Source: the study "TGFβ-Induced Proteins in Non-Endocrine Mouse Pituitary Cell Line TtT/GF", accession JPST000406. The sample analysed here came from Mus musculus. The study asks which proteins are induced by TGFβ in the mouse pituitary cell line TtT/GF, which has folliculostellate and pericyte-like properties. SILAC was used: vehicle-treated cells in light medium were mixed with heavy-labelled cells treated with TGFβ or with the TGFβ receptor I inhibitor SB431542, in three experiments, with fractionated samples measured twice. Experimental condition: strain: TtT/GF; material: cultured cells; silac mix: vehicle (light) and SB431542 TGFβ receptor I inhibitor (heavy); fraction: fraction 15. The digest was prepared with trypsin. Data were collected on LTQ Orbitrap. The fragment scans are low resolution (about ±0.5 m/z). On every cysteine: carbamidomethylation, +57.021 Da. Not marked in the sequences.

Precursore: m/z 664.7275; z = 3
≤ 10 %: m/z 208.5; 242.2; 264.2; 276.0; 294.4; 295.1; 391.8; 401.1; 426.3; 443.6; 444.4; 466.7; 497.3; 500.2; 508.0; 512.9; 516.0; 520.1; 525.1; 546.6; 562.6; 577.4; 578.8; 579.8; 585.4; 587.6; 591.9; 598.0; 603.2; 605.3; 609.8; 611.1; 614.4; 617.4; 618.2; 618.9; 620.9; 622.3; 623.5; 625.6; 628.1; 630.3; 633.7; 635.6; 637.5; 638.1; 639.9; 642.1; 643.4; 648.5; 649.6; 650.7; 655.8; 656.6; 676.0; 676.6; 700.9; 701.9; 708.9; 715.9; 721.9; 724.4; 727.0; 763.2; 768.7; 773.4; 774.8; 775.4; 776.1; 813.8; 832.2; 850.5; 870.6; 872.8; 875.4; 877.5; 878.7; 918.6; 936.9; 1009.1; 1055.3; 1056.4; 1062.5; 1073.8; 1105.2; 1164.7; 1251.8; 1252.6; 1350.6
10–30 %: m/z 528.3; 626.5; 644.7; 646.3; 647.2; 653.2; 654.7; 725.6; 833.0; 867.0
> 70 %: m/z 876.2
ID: LQSDVVVPVPQSHQVLIK(+6) [high, 90%]
PTMs: a heavy SILAC label on K18 | Calculated mass: 1991.1511 Da | Error: +4.8 ppm | Protein: Quinone oxidoreductase (Cryz, P47199) | Position in protein: 24-41 | Protein's organism: Mus musculus | Precursor neutral mass: 1991.161 Da
Interpreted peaks:
- y16++, 876.2
- y13++ or y6-H2O, 725.6
- y11++, 626.5
- y9++, 528.3
- y16-H2O++, 867.0
- y15++, 833.0
- b12++, 625.6
- y14++, 775.4
- y12++, 676.0
- b7-NH3, 724.4
- b2, 242.2
- y11, 1251.8
- b4-H2O, 426.3
- b4, 444.4